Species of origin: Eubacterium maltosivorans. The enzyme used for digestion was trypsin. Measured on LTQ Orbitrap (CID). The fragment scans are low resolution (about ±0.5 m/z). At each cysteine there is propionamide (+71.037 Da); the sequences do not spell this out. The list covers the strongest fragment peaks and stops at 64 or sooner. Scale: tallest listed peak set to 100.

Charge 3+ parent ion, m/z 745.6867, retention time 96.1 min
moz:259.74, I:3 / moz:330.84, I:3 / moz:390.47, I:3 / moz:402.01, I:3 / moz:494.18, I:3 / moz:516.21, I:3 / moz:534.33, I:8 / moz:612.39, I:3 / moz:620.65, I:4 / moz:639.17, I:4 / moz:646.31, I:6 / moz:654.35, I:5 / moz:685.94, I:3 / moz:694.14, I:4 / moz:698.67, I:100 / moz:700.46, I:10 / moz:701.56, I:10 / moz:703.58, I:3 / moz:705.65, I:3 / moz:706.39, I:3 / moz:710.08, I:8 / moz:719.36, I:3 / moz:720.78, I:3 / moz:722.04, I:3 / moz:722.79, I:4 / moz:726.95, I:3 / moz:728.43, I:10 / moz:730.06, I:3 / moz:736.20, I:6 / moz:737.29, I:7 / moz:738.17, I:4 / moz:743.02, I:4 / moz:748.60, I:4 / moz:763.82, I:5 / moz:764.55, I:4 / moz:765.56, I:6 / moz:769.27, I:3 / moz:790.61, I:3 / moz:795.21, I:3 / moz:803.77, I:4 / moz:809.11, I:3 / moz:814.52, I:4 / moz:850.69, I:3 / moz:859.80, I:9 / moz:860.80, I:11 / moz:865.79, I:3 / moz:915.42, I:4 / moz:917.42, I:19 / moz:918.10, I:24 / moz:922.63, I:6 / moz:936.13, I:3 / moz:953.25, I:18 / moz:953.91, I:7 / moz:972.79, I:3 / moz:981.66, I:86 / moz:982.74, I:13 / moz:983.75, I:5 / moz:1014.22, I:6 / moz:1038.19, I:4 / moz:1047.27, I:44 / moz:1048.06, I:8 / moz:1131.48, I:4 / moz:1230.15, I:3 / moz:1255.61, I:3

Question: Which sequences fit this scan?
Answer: AAMGADLDAVVAAASKCNDNTR (99%)

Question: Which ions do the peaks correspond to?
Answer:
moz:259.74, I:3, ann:? / moz:330.84, I:3, ann:? / moz:390.47, I:3, ann:? / moz:402.01, I:3, ann:? / moz:494.18, I:3, ann:? / moz:516.21, I:3, ann:? / moz:534.33, I:8, ann:b12-18^2 / moz:612.39, I:3, ann:? / moz:620.65, I:4, ann:? / moz:639.17, I:4, ann:? / moz:646.31, I:6, ann:? / moz:654.35, I:5, ann:? / moz:685.94, I:3, ann:? / moz:694.14, I:4, ann:? / moz:698.67, I:100, ann:y20^3 / moz:700.46, I:10, ann:? / moz:701.56, I:10, ann:y13-18^2 / moz:703.58, I:3, ann:? / moz:705.65, I:3, ann:? / moz:706.39, I:3, ann:? / moz:710.08, I:8, ann:y13^2 / moz:719.36, I:3, ann:? / moz:720.78, I:3, ann:? / moz:722.04, I:3, ann:? / moz:722.79, I:4, ann:? / moz:726.95, I:3, ann:? / moz:728.43, I:10, ann:? / moz:730.06, I:3, ann:? / moz:736.20, I:6, ann:? / moz:737.29, I:7, ann:? / moz:738.17, I:4, ann:? / moz:743.02, I:4, ann:? / moz:748.60, I:4, ann:? / moz:763.82, I:5, ann:? / moz:764.55, I:4, ann:? / moz:765.56, I:6, ann:? / moz:769.27, I:3, ann:? / moz:790.61, I:3, ann:? / moz:795.21, I:3, ann:? / moz:803.77, I:4, ann:? / moz:809.11, I:3, ann:b17^2 / moz:814.52, I:4, ann:? / moz:850.69, I:3, ann:? / moz:859.80, I:9, ann:y16^2 / moz:860.80, I:11, ann:? / moz:865.79, I:3, ann:? / moz:915.42, I:4, ann:b10 / moz:917.42, I:19, ann:y17^2 / moz:918.10, I:24, ann:? / moz:922.63, I:6, ann:? / moz:936.13, I:3, ann:? / moz:953.25, I:18, ann:y18^2 / moz:953.91, I:7, ann:? / moz:972.79, I:3, ann:? / moz:981.66, I:86, ann:y19^2 / moz:982.74, I:13, ann:? / moz:983.75, I:5, ann:? / moz:1014.22, I:6, ann:? / moz:1038.19, I:4, ann:? / moz:1047.27, I:44, ann:y20^2 / moz:1048.06, I:8, ann:? / moz:1131.48, I:4, ann:? / moz:1230.15, I:3, ann:? / moz:1255.61, I:3, ann:?

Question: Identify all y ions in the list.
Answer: y13, y16, y17, y18, y19 and y20.

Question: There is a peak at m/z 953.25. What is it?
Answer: The peak at m/z 953.25 is the ion y18^2, which here means the last 18 residues (ADLDAVVAAASKCNDNTR), charge 2+.

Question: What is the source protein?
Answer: Dihydroxyacetone kinase subunit DhaK (CPZ25_014550, A0A4P9CD33), residues 168 to 189.

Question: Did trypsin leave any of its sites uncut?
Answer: 1: after K16.